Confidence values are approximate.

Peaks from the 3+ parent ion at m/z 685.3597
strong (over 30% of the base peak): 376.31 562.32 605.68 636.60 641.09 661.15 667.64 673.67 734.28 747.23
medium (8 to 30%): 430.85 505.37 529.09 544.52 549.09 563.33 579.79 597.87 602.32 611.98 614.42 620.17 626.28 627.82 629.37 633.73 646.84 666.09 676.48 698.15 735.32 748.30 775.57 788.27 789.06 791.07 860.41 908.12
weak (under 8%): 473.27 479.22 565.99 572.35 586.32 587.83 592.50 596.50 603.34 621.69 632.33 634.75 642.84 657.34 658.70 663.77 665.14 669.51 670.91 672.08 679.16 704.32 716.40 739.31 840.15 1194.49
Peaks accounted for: 661.15 is y10²⁺ | 605.68 is b11-H3PO4²⁺ | 747.23 is y5 | 673.67 is b12-H2O²⁺ | 734.28 is b6 | 376.31 is y1 | 562.32 is y3 | 611.98 is y10-H3PO4²⁺ or y9²⁺ | 549.09 is b10-H3PO4²⁺ | 597.87 is b10²⁺ | 698.15 is b13-H3PO4²⁺ | 633.73 is b12-H3PO4²⁺ | 748.30 is y5 M+1 | 430.85 is y6²⁺ | 529.09 is y8²⁺ | 735.32 is b6 M+1 | 860.41 is y6 | 505.37 is y2 | 775.57 is b14²⁺ | 629.37 is b5-H2O | 791.07 is b15-H3PO4²⁺ | 563.33 is y3 M+1 | 716.40 is b6-H2O | 840.15 is b15²⁺ | 1194.49 is b10 | 704.32 is y11²⁺
Proposed peptides:
1. (+229.16)-TATGSSPS(+79.97)PVLGQGEK(+229.16), 95%
PTMs: a TMT 6/10/11-plex tag on the N-terminus, phosphorylation on S8 and a TMT 6/10/11-plex tag on K16; Theoretical neutral mass: 2053.0498 Da; Backbone bonds with an ion: 8 of 15; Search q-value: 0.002; From protein: Intersectin-1 (ITSN1, Q15811); Residues: 897-912; Organism: Homo sapiens; Peptide ends: one end was not made by the enzyme; Order taken from the database: T1-S5, P7-S8, P9-V10, G12-Q13

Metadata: Material from Homo sapiens was analysed. Recorded for this sample: strain: HEK293T; material: cells; extract: phosphopeptide enrichment (Fe-NTA); fraction: 5. Proteins were proteolysed with trypsin. Data were collected with CID fragmentation on Orbitrap Fusion Lumos. Low-resolution MS/MS; allow 0.5 m/z on fragment masses.